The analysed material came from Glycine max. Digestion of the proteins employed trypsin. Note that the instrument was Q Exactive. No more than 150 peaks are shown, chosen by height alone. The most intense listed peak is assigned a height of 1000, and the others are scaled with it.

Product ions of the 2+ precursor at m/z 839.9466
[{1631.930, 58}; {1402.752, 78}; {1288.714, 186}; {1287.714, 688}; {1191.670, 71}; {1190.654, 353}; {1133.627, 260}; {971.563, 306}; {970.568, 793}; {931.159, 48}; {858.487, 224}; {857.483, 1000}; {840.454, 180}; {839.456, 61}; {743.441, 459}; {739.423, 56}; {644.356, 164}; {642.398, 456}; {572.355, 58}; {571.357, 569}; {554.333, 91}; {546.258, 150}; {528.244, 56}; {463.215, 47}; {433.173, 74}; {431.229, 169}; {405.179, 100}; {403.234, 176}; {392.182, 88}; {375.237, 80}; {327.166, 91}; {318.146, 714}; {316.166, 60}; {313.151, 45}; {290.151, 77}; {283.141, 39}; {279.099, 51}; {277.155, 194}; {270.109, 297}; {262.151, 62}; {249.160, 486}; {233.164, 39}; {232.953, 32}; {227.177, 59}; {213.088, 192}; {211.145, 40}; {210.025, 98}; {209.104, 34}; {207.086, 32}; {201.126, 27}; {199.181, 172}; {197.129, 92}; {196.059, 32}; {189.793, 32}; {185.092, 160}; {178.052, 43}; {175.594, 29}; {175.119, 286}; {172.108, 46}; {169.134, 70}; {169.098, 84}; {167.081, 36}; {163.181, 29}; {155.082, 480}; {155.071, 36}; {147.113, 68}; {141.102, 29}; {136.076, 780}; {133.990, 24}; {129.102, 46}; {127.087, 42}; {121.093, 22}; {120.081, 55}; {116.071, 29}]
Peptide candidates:
- LYDPGYLNTAPVISR (confidence 99%)
Monoisotopic mass: 1677.8726 Da
Error: +3.6 ppm
Backbone bonds with an ion: 12 of 14
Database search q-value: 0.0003
Observed mass: 1677.879 Da
Order not fixed by the main ion series: L1-Y2, P11-V12
Peak assignments: internal PG-CO 127.087; imm(Y) 136.076; internal AP-CO 141.102; internal PG 155.082; internal AP 169.098; internal PV-CO 169.134; y1 175.119; internal DP-CO 185.092; internal PV 197.129; internal DP 213.088; a2 249.160; y2 262.151; internal DPG 270.109; b2 277.155; internal YD 279.099; internal PGY 318.146; y3 375.237; b3 392.182; internal PGYL 431.229; internal YDPG 433.173; b5-H2O 528.244; b5 546.258; y5-NH3 554.333; y5 571.357; y5 iso1 572.355; y6 642.398; y12 2+ 644.356; y7 743.441; y8 857.483; y8 iso1 858.487; y9 970.568; y9 iso1 971.563; y10 1133.627; y11 1190.654; y12 1287.714; y12 iso1 1288.714